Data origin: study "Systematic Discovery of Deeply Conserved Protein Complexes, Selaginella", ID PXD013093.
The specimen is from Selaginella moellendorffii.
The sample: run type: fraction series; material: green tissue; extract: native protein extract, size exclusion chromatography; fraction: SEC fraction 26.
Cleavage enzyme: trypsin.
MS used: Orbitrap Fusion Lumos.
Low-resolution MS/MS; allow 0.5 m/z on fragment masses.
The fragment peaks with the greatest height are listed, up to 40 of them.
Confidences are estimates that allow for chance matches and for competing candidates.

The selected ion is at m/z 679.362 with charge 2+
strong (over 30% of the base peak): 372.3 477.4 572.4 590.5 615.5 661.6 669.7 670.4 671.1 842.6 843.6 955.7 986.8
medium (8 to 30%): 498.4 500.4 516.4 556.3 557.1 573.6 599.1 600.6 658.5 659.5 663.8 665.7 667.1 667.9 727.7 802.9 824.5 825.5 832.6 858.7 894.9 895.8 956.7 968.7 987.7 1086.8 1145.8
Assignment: GTLMIN(deam)GGIQPQK
Est. probability: 95%
Not ruled out: none in contention
Formula: C58H100N16O19S
Share of listed intensity explained: 38%
Cleavages seen: 7 of 12
Neutral mass: 1356.709 Da
Order not fixed by the main ion series: G1-T2, G7-I9, P11-K13
Ion assignments: 372.3: y3 | 500.4: y4 | 727.7: y7 | 842.6: y8 | 955.7: y9 | 1086.8: y10 | 600.6: y11^2 | 516.4: b5 | 858.7: b9 | 986.8: b10 | 498.4: b5-H2O | 968.7: b10-H2O | 843.6: y8 13C | 956.7: y9 13C | 987.7: b10 13C